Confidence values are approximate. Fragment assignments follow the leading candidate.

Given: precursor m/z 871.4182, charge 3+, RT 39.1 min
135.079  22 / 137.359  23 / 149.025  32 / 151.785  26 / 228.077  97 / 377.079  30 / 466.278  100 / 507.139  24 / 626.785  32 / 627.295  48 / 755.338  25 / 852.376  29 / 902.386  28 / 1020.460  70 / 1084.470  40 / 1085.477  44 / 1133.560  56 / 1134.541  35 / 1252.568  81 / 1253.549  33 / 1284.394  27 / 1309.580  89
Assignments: 466.278 (y4); 1309.580 (y12); 1252.568 (y11); 1020.460 (b11); 1133.560 (b12); 1085.477 (y9 isotope); 1084.470 (y9); 626.785 (y11^2); 852.376 (b9); 755.338 (y6)
First choice: APESPPSADPALVAGPAEEAEC[+57.0215]PPPR
Match confidence: 90%
Mods: carbamidomethylation on C22
Precursor error: +4.0 ppm
Intensity explained: 57%
Backbone bonds with an ion: 8 of 25
Protein: DNA-directed RNA polymerase II subunit GRINL1A, isoforms 4/5 (POLR2M, Q6EEV4)
Protein's organism: Homo sapiens
Residues whose order the peaks leave open: A1-D9, P10-A11, V13-A14, P16-A17, E18-A20, E21-C22, P23-R26

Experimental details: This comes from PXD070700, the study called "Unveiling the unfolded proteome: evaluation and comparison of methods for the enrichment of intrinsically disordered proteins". Biological source: Homo sapiens. The sample: strain: MDA-MB-231; material: cells; health: breast adenocarcinoma; medium: DMEM with 10% fetal bovine serum; extract: perchloric acid extraction (5%). Digestion protease: trypsin. MS2 spectra: HCD, acquired on Orbitrap Exploris 240.